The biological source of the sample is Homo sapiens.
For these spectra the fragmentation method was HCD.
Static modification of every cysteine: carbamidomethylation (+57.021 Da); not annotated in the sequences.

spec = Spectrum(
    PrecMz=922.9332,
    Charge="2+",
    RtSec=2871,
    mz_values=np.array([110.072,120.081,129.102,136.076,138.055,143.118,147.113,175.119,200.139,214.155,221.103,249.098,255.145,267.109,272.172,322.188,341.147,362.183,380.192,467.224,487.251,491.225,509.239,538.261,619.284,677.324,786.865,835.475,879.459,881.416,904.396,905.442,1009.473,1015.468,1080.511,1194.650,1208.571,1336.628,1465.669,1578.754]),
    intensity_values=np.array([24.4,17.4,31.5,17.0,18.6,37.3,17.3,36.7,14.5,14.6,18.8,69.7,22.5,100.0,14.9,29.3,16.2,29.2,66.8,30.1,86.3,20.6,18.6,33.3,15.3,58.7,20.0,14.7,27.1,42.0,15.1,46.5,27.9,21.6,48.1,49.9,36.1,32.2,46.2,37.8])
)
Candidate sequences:
#1 EHLEQQAQGFPEEFR (prob. 0.99)
Modified residues: none
Molecular formula: C81H117N23O27
Monoisotopic mass: 1843.8489 Da
Mass error: +1.6 ppm
Source protein: Spectrin beta chain, erythrocytic (SPTB, P11277)
Position in protein: 800-814
Species: Homo sapiens
Measured neutral mass: 1843.852 Da
Stretches of unproven order: E1-H2, G9-F10, P11-E13
Ion assignments: H immonium at 110.072, F immonium at 120.081, y1 at 175.119, b2-18 at 249.098, b2 at 267.109, y2 at 322.188, b3-18 at 362.183, b3 at 380.192, b4-18 at 491.225, b4 at 509.239, b5-18 at 619.284, y5 at 677.324, y7 at 881.416, y8 at 1009.473, y9 at 1080.511, y10 at 1208.571, y11 at 1336.628, y12 at 1465.669, y13 at 1578.754